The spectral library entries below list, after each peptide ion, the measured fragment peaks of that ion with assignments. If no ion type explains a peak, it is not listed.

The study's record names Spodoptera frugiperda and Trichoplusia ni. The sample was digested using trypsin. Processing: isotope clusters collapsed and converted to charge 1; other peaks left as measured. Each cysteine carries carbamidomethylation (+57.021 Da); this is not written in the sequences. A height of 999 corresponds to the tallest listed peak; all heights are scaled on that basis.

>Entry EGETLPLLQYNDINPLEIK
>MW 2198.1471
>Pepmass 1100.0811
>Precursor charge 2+
Ion m/z,Int.,ion
147.113,211,y1+
183.149,588,int LP-CO
187.071,213,b2+
211.144,798,int LP
213.087,238,int ET-H2O
215.139,239,int TL
231.097,175,int ET
243.133,175,int LE
260.197,303,y2+
288.119,209,a3+
298.103,296,b3-H2O+
316.114,236,b3+
324.228,365,int LPL
340.186,491,int PLE
371.229,190,y3-H2O+
399.151,755,b4-H2O+
417.161,210,b4+
452.287,268,int PLLQ
453.273,228,int PLEI
454.226,193,int NPLE
512.235,285,b5-H2O+
599.376,987,y5+
713.419,507,y6+
826.509,249,y7+
1055.569,345,y9+
1218.637,543,y10+
1329.672,279,y11-NH3+
1346.693,285,y11+
1459.775,304,y12+
1669.913,999,y14+
Assignment confidence: firm

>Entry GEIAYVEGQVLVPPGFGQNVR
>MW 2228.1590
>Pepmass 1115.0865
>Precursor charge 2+
Ion m/z,Int.,ion
136.076,25,imm Y
175.119,28,y1+
187.071,17,b2+
235.108,21,int AY
263.139,17,int YV
286.138,17,int VEG
300.155,56,b3+
315.130,20,int EGQ
334.176,16,int AYV
348.192,17,int IAY
371.192,53,b4+
392.179,15,int YVE
414.197,26,int VEGQ
463.218,17,int AYVE
506.261,15,a5+
527.280,16,y10-NH3++
534.254,33,b5+
633.324,34,b6+
762.368,18,b7+
777.401,24,y7+
874.451,33,y8+
947.446,17,b9+
954.481,121,y9-NH3+
971.504,999,y9+
1046.512,23,b10+
1070.572,106,y10+
1183.658,144,y11+
1282.726,63,y12+
1467.804,74,y14+
1596.845,64,y15+
1695.920,23,y16+
Assignment confidence: firm